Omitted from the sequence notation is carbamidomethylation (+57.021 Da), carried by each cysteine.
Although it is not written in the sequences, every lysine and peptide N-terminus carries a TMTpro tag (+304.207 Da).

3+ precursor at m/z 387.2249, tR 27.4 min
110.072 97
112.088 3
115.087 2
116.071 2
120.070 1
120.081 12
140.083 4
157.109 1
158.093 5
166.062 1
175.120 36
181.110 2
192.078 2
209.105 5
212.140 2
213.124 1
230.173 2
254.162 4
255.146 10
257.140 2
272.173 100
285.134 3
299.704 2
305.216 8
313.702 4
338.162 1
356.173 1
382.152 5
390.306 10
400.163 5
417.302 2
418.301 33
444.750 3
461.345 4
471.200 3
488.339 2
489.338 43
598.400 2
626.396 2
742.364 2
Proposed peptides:
  LAHFDPR [95%]
Elemental formula: C47[13C]7H83N13[15N]2O13 | Monoisotopic mass: 1158.6470 Da | Precursor error: +5.0 ppm | Explained intensity: 93% | Bonds covered: 5 of 6 | Taxon: Mus musculus
Identified fragments: 110.072: Imm-H | 112.088: Imm-R-NH3 | 120.081: Imm-F | 157.109: y1-H2O | 158.093: y1-NH3 | 175.120: y1 | 181.110: int(AH-CO) | 209.105: int(AH) | 254.162: y2-H2O | 255.146: y2-NH3 | 257.140: int(HF-CO) | 272.173: y2 | 285.134: int(HF) | 305.216: cleaved tag | 313.702: b3(2+) | 356.173: int(AHF) | 390.306: a1 | 400.163: int(HFD) | 418.301: b1 | 444.750: b5(2+) | 461.345: a2 | 471.200: int(AHFD) | 489.338: b2 | 598.400: a3 | 626.396: b3 | 742.364: y6

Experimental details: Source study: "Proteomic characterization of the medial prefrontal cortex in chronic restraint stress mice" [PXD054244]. The sample was taken from Mus musculus. Proteins were cut into peptides with trypsin. MS instrument: Orbitrap Fusion Lumos.